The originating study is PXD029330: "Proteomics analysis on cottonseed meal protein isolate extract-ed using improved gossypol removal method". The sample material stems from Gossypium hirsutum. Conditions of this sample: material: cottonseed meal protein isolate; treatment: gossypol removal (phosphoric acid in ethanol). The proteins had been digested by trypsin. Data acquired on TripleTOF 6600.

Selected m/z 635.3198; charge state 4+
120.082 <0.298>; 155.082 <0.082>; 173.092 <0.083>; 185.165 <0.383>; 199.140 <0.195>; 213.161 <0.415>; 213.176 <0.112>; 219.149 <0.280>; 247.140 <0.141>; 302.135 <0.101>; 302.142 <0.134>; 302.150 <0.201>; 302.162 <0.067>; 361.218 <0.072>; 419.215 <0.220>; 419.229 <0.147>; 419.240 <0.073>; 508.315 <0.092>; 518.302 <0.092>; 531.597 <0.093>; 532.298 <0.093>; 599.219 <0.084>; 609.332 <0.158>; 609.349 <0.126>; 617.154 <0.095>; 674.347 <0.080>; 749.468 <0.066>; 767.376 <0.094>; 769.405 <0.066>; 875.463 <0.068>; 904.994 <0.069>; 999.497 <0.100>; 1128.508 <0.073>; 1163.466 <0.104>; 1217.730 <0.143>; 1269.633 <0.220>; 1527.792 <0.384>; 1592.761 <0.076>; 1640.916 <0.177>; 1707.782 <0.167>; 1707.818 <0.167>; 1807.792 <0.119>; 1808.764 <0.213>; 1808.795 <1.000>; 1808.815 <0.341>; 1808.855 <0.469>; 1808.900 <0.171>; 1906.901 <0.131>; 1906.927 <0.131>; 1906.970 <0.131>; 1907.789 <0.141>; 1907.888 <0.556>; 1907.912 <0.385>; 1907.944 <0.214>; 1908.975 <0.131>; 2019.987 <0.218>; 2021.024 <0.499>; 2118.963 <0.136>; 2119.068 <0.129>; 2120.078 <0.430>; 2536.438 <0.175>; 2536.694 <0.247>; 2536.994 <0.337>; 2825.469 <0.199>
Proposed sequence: ATFVVLVTDGNGHVEMVC(+57.02)PHLSR (confidence 90%)
Backbone bonds with an ion: 10 of 22 | Order not fixed by the main ion series: A1-T2, F3-V4, G10-V14, M16-C18, P19-R23
Labelled peaks: y17+ = 1907.888, y19+ = 2120.078, y16+ = 1808.815, Imm-F = 120.082, prec++ = 1269.633, b3-H2O+ = 302.150, y15+ = 1707.782, b4+ = 419.229, y5+ = 609.349, y8+ = 999.497, b5+ = 518.302, b2+ = 173.092, b2-H2O+ = 155.082, y14+ = 1592.761, y9+ = 1128.508